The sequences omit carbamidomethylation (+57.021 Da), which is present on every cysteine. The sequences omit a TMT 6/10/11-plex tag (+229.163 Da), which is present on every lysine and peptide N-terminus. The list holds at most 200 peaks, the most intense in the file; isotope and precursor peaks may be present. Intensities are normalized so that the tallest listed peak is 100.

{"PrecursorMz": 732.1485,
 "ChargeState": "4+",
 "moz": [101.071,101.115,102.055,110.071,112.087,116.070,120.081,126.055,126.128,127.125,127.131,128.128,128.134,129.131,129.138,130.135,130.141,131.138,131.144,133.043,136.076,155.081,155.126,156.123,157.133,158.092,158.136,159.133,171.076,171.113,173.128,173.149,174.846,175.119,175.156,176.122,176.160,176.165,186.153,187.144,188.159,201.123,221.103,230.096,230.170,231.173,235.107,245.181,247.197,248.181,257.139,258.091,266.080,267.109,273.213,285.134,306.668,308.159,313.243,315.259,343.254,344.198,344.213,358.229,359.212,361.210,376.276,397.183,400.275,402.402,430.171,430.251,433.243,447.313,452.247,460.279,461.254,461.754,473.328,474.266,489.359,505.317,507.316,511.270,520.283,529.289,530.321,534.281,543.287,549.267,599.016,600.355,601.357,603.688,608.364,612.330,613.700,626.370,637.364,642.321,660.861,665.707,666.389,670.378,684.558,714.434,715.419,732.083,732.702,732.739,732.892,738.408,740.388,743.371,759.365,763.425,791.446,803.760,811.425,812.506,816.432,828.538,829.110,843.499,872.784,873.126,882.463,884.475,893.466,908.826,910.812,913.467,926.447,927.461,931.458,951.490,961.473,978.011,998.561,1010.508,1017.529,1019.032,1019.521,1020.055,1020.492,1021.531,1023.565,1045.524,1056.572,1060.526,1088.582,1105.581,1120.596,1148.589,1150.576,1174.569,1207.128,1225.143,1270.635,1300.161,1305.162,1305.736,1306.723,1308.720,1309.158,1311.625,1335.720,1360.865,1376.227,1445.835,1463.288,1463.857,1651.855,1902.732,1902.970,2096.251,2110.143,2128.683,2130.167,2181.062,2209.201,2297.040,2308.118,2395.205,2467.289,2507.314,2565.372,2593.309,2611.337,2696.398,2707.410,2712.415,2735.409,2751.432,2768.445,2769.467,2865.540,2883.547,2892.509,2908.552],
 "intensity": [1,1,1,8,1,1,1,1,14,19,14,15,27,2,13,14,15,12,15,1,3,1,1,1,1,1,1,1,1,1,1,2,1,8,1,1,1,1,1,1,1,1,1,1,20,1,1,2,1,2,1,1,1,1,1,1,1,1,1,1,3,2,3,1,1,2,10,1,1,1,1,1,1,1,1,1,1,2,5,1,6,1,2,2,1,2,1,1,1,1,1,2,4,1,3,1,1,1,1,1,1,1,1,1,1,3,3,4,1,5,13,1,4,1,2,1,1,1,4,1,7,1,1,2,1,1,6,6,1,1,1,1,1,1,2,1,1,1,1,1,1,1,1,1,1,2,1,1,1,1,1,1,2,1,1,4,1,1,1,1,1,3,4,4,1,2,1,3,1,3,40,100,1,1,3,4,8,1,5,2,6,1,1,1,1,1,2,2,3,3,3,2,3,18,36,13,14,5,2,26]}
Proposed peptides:
#1 MVQEAEKYKAEDEVQRER 0.90
Modifications: only the fixed ones; Chemical formula: C117[13C]12H212N31[15N]3O40S; Monoisotopic mass: 2924.5634 Da; Precursor error: +0.5 ppm; Explained intensity: 37%; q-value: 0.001; Taxon: Homo sapiens; Precursor neutral mass: 2924.565 Da; Stretches of unproven order: Q3-E4, A5-E6, Y8-K9, A10-E11, V14-E17
Identified fragments: immonium Q (101.071), immonium E (102.055), immonium R-NH3 (112.087), tag reporter (126.128), tag reporter (127.125), tag reporter (127.131), tag reporter (128.128), tag reporter (128.134), tag reporter (129.131), tag reporter (129.138), tag reporter (130.135), tag reporter (130.141), tag reporter (131.138), tag reporter (131.144), immonium Y (136.076), y1-NH3 (158.092), y1 (175.119), y1 isotope (176.122), cleaved tag (230.170), cleaved tag isotope (231.173), y5^2+ (344.198), b1 (361.210), b2 (460.279), b9^3+ (599.016), b11^3+ (665.707), y12^3+ (670.378), y6 (816.432), y7 (931.458), b15-NH3^2+ (1225.143), b17^2+ (1376.227), prec^2+ (1463.288), y11 (1651.855), b12 (2110.143), y14 (2209.201), y17 (2565.372)

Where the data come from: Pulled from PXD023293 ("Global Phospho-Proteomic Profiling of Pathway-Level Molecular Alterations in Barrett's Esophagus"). The sample material stems from Homo sapiens. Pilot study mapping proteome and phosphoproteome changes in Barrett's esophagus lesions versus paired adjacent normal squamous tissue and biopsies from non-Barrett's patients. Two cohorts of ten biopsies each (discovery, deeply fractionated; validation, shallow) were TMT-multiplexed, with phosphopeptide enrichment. Experimental condition: material: esophageal biopsy; multiplexed: Barrett's esophagus, paired adjacent normal and non-Barrett's control biopsies. Enzymatic digestion was performed using trypsin. Source instrument: Q Exactive HF-X. Fragments with a clear isotope pattern were recalculated as singly charged ions.